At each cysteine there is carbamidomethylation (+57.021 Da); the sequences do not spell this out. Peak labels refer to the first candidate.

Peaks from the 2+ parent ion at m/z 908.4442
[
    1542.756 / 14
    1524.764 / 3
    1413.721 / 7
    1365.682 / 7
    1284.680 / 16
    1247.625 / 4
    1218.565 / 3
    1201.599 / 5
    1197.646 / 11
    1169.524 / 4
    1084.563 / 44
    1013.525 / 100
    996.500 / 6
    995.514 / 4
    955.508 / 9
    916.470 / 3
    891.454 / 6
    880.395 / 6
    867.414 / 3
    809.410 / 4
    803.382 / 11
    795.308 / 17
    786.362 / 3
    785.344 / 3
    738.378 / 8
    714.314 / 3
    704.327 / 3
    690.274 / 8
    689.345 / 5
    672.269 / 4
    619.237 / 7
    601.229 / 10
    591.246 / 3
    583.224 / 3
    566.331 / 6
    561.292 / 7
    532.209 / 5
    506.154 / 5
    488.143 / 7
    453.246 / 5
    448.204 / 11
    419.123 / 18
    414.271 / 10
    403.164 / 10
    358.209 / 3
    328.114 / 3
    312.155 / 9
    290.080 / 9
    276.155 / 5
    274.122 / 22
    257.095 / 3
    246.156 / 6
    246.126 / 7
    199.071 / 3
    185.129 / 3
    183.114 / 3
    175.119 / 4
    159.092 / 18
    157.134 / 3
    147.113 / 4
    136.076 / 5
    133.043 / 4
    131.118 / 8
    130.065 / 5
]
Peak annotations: none made
Interpretation: no peptide assigned

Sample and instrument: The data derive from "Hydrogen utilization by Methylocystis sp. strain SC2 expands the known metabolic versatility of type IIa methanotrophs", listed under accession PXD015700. The analysed material came from Methylocystis hydrogenophila. The study tests whether the type IIa methanotroph Methylocystis sp. strain SC2 can use hydrogen together with methane to raise biomass and protein yield. Cultures were grown at different CH4/O2 ratios with or without added H2, and their proteomes were compared by label-free proteomics. Conditions of this sample: strain: SC2; material: cells. Digestion protease: trypsin. Mass spectrometer used: Q Exactive.